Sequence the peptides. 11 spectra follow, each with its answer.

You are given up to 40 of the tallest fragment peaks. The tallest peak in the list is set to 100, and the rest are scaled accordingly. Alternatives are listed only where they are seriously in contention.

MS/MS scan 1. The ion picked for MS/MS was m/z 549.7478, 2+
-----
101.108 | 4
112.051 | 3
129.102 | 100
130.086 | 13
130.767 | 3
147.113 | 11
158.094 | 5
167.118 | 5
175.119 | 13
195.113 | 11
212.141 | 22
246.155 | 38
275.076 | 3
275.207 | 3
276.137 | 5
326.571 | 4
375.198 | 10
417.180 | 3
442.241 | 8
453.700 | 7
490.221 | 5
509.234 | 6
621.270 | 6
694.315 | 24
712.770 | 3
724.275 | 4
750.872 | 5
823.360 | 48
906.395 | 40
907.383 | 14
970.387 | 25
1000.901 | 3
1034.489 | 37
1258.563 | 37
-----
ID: KM[Oxidation]EGFDEAR
Match probability: 99%
Other possibilities: none
Molecular formula: C45H71N13O17S
Species: Bacillus subtilis
Neutral mass: 1097.481 Da
Fragment ions:
* 101.11 = a1
* 158.09 = y1-NH3
* 175.12 = y1
* 212.14 = b2-CH4SO
* 246.16 = y2
* 276.14 = b2
* 375.20 = y3
* 490.22 = y4
* 694.32 = y6
* 823.36 = y7
* 906.40 = y8-CH4SO
* 970.39 = y8

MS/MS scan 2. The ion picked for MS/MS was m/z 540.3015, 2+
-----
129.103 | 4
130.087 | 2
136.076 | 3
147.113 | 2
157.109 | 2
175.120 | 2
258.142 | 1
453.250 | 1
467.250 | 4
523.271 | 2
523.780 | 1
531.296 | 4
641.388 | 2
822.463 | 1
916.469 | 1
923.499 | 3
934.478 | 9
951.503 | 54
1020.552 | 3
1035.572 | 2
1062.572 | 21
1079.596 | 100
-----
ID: RTLNRYEK
Match probability: 90%
Other possibilities: none
Molecular formula: C46H78N16O14
Species: Bacillus subtilis
Neutral mass: 1078.588 Da
Fragment ions:
* 129.10 = y1-H2O
* 130.09 = y1-NH3
* 136.08 = immonium Y
* 147.11 = y1
* 258.14 = y2-H2O
* 453.25 = y7-H2O^2+
* 467.25 = b7^2+
* 531.30 = precursor-H2O^2+
* 641.39 = b5
* 916.47 = b7-NH3
* 923.50 = y7
* 1079.60 = precursor

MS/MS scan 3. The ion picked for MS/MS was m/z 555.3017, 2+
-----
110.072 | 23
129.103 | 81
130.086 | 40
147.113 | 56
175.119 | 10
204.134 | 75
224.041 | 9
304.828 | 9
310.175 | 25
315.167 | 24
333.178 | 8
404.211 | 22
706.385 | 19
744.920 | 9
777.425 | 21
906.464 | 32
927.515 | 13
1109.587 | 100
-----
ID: RTYTAIAEGK
Match probability: 90%
Other possibilities: none
Molecular formula: C48H80N14O16
Species: Bacillus subtilis
Neutral mass: 1108.589 Da
Fragment ions:
* 129.10 = y1-H2O
* 130.09 = y1-NH3
* 147.11 = y1
* 204.13 = y2
* 315.17 = y3-H2O
* 333.18 = y3
* 404.21 = y4
* 706.39 = b6
* 777.43 = b7
* 906.46 = b8
* 1109.59 = precursor

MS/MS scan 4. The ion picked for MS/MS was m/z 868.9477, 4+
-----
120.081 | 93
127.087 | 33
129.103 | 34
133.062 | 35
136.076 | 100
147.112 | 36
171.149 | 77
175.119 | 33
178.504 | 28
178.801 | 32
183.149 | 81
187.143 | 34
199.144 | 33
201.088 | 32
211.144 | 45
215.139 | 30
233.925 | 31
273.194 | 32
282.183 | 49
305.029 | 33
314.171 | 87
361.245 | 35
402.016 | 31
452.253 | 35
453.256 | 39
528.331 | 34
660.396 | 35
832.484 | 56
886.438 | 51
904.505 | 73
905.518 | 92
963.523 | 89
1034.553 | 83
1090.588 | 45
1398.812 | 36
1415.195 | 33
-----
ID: AEIMEQIAPSGPIYQAGTLSGNPLAMTAGLETLK
Match probability: 90%
Other possibilities: none
Molecular formula: C152H250N38O50S2
Species: Bacillus subtilis
Neutral mass: 3471.762 Da
Fragment ions:
* 129.10 = y1-H2O
* 136.08 = immonium Y
* 147.11 = y1
* 201.09 = b2
* 282.18 = internal IAP
* 314.17 = b3
* 361.25 = y3
* 452.25 = internal PSGPI
* 660.40 = y6
* 832.48 = y8
* 886.44 = b8
* 963.52 = y9
* 1034.55 = y10

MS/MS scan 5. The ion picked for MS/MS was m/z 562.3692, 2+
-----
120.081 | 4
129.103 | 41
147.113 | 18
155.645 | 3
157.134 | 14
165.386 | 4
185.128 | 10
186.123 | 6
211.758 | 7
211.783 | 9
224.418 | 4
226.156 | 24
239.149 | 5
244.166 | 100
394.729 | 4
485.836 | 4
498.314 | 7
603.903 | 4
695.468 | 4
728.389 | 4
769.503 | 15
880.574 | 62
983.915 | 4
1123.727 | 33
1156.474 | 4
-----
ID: VRILVNGKPK
Match probability: 90%
Other possibilities: none
Molecular formula: C51H94N16O12
Species: Bacillus subtilis
Neutral mass: 1122.724 Da
Fragment ions:
* 129.10 = y1-H2O
* 147.11 = y1
* 186.12 = internal GK
* 226.16 = y2-H2O
* 239.15 = b2-NH3
* 244.17 = y2
* 695.47 = b6
* 880.57 = b8
* 1123.73 = precursor

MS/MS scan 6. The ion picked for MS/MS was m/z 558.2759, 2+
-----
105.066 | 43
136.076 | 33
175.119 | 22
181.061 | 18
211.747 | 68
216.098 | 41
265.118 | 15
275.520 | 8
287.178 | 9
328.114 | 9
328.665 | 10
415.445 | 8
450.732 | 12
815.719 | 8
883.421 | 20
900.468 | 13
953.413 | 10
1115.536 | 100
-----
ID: SQPDDIRER
Match probability: 90%
Other possibilities: none
Molecular formula: C44H74N16O18
Species: Bacillus subtilis
Neutral mass: 1114.537 Da
Fragment ions:
* 175.12 = y1
* 216.10 = b2
* 287.18 = y4^2+
* 328.11 = internal PDD
* 450.73 = y7^2+
* 883.42 = y7-NH3

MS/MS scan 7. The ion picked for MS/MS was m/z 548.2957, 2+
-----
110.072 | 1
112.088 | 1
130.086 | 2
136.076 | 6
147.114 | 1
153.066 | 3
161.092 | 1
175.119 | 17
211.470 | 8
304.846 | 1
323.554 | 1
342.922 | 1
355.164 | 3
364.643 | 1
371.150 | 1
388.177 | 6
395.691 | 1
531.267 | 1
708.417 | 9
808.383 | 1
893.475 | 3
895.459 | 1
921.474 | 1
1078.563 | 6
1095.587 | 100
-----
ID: C[+71.0371]GRPHSVIR
Match probability: 90%
Other possibilities: none
Species: Bacillus subtilis
Neutral mass: 1094.577 Da
Fragment ions:
* 110.07 = immonium H
* 112.09 = immonium R-NH3
* 175.12 = y1
* 355.16 = b6^2+
* 371.15 = b3-NH3
* 388.18 = b3
* 395.69 = b7-H2O^2+
* 708.42 = y6
* 808.38 = b7
* 893.48 = a8
* 921.47 = b8
* 1095.59 = precursor

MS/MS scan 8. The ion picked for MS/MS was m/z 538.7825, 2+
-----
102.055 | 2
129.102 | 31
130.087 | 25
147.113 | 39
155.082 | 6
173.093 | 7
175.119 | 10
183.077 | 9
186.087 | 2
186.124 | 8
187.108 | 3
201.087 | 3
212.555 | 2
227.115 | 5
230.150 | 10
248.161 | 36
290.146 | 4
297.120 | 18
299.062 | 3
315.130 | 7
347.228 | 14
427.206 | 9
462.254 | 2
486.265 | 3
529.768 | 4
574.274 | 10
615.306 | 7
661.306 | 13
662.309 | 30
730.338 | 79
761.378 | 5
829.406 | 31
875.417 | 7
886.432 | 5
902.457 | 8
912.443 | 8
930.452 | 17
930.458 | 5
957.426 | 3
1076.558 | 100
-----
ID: SRELEDVTK
Match probability: 99%
Other possibilities: none
Molecular formula: C44H77N13O18
Species: Bacillus subtilis
Neutral mass: 1075.550 Da
Fragment ions:
* 102.06 = immonium E
* 129.10 = y1-H2O
* 130.09 = y1-NH3
* 147.11 = y1
* 227.12 = b2-NH3
* 230.15 = y2-H2O
* 248.16 = y2
* 347.23 = y3
* 462.25 = y4
* 486.27 = b4
* 574.27 = y5-NH3
* 615.31 = b5
* 730.34 = b6
* 829.41 = b7
* 902.46 = a8
* 912.44 = b8-H2O
* 930.45 = b8
* 1076.56 = precursor

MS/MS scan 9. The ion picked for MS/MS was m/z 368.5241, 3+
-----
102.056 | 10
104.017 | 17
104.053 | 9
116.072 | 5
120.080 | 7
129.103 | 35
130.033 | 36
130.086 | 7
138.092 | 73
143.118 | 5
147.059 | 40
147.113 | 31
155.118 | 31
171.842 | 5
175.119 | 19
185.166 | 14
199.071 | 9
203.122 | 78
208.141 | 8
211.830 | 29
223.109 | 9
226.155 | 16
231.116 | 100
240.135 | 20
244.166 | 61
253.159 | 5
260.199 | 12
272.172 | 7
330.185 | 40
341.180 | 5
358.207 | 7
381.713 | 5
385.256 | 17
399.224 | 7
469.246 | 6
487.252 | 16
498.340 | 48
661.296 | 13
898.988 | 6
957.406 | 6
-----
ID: VMVIC[+71.0371]ENPK
Match probability: 90%
Other possibilities: none
Species: Bacillus subtilis
Neutral mass: 1102.550 Da
Fragment ions:
* 102.06 = immonium E
* 104.05 = immonium M
* 129.10 = y1-H2O
* 130.09 = y1-NH3
* 147.11 = y1
* 203.12 = a2
* 226.16 = y2-H2O
* 231.12 = b2
* 244.17 = y2
* 330.19 = b3
* 341.18 = y3-NH3
* 358.21 = y3
* 487.25 = y4
* 661.30 = y5

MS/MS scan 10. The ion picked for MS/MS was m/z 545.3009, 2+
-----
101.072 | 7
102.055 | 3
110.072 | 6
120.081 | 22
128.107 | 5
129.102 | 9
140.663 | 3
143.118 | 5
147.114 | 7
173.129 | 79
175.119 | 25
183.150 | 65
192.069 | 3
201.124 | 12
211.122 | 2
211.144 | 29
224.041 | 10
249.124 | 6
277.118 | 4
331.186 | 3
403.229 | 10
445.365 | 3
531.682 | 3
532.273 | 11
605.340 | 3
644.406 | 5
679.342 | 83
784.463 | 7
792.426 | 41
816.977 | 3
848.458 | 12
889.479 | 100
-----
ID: TVPLFELDR
Match probability: 99%
Other possibilities: none
Molecular formula: C50H80N12O15
Species: Bacillus subtilis
Neutral mass: 1088.587 Da
Fragment ions:
* 102.06 = immonium E
* 120.08 = immonium F
* 173.13 = a2
* 175.12 = y1
* 183.15 = internal PL-CO
* 201.12 = b2
* 211.14 = internal PL
* 249.12 = internal FE-CO
* 277.12 = internal FE
* 403.23 = y3
* 532.27 = y4
* 679.34 = y5
* 792.43 = y6
* 889.48 = y7

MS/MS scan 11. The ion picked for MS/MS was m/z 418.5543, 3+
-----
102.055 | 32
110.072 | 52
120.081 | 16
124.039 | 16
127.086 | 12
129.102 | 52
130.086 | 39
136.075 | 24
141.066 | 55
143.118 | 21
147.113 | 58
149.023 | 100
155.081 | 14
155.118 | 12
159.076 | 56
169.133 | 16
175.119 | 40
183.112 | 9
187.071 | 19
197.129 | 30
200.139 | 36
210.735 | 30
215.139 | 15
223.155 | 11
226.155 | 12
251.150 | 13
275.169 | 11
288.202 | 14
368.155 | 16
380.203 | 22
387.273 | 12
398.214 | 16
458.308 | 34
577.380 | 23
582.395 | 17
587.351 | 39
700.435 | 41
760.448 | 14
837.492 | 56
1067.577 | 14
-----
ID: GETEHLEAVIR
Match probability: 99%
Other possibilities: none
Molecular formula: C53H88N16O19
Species: Bacillus subtilis
Neutral mass: 1252.641 Da
Fragment ions:
* 102.06 = immonium E
* 110.07 = immonium H
* 159.08 = a2
* 175.12 = y1
* 187.07 = b2
* 288.20 = y2
* 368.16 = internal TEH
* 387.27 = y3
* 458.31 = y4
* 587.35 = y5
* 700.44 = y6
* 837.49 = y7
* 1067.58 = y9

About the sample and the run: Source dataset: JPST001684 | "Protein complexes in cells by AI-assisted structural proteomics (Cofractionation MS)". Source organism: Bacillus subtilis subsp. subtilis str. 168. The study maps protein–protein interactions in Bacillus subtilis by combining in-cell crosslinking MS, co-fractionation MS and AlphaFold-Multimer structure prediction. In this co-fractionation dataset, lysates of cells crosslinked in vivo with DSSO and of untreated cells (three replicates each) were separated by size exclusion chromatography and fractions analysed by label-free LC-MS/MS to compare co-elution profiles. Proteolysis was carried out with trypsin. The mass spectrometer used for acquisition was Q Exactive.